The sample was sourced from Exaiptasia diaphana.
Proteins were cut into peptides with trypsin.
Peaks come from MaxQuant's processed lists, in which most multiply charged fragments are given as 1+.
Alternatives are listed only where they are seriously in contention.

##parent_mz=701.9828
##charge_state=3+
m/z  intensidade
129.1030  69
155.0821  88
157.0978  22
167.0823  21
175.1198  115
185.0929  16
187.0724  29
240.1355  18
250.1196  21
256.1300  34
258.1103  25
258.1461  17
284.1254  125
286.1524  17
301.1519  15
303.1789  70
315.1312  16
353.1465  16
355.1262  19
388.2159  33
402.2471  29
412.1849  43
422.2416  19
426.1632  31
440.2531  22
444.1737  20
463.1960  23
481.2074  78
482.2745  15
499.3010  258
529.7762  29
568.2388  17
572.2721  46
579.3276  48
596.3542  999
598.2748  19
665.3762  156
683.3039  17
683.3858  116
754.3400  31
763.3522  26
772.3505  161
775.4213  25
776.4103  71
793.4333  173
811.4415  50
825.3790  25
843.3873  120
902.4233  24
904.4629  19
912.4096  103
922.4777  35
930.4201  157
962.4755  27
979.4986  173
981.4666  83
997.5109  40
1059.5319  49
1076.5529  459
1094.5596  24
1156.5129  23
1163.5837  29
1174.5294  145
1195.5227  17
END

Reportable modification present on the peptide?
Yes, specifically phosphorylation on S15.

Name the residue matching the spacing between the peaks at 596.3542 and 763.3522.
The spacing comes out at 166.9980. That corresponds to serine (S) with phosphorylation, residue mass 166.9984.

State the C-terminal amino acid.
It is arginine (R).

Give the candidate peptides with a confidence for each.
{"KEGEGAEAASPGEQS(+79.97)PPVQR": "98%"}

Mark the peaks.
155.0821 → internal-PG
157.0978 → internal-SP-CO
167.0823 → internal-SP-H2O
175.1198 → y1
185.0929 → internal-SP
187.0724 → internal-EG
240.1355 → b2-H2O
256.1300 → internal-ASP
258.1103 → internal-EQ
258.1461 → b2
284.1254 → internal-PGE
286.1524 → y2-NH3
303.1789 → y2
315.1312 → internal-GEQ
402.2471 → y3
412.1849 → internal-PGEQ
422.2416 → internal-PPVQ
482.2745 → y4-NH3
499.3010 → y4
572.2721 → b6
579.3276 → y5-NH3
596.3542 → y5
665.3762 → y6-H3PO4
683.3039 → b7-H2O
754.3400 → b8-H2O
763.3522 → y6
772.3505 → b8
793.4333 → y7-H3PO4
825.3790 → b9-H2O
843.3873 → b9
902.4233 → a10
912.4096 → b10-H2O
922.4777 → y8-H3PO4
930.4201 → b10
979.4986 → y9-H3PO4
1076.5529 → y10-H3PO4
1156.5129 → y10-H2O
1163.5837 → y11-H3PO4
1174.5294 → y10
1195.5227 → b13-H2O

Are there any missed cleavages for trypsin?
Total missed: 1 (after K1).

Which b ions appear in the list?
b2, b6, b8, b9 and b10.

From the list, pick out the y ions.
y1, y2, y3, y4, y5, y6 and y10.